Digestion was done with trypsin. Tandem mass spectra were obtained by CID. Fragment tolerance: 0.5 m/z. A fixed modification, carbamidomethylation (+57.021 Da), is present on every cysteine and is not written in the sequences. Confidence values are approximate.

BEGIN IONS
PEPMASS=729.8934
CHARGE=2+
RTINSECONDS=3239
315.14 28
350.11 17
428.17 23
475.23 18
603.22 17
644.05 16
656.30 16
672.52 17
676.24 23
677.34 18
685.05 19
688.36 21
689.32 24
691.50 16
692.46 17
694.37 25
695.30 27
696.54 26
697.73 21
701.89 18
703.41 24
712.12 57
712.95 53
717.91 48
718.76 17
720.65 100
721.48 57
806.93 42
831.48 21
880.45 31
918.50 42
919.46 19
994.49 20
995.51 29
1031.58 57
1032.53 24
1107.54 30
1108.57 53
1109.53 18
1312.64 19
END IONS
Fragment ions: {"y4": 475.23, "y5 +Q": 603.22, "y7 +DL": 831.48, "y8 +S": 918.50, "y9 +L": 1031.58, "b3 +NEA": 315.14, "b4 +I": 428.17, "b12": 1312.64, "prec-H2O²⁺": 720.65, "y8+i": 919.46, "y9+i": 1032.53}
Ranking:
- NEAILSDLQTQVK: near certain
Mods: none
Chemical formula: C62H107N17O23
Calculated mass: 1457.7726 Da
Precursor error: -0.2 ppm
Share of listed intensity explained: 31%
Cleavages seen: 7 of 12
Neutral mass: 1457.772 Da
Order not shown by the fragments: N1-A3, D7-L8, T10-V12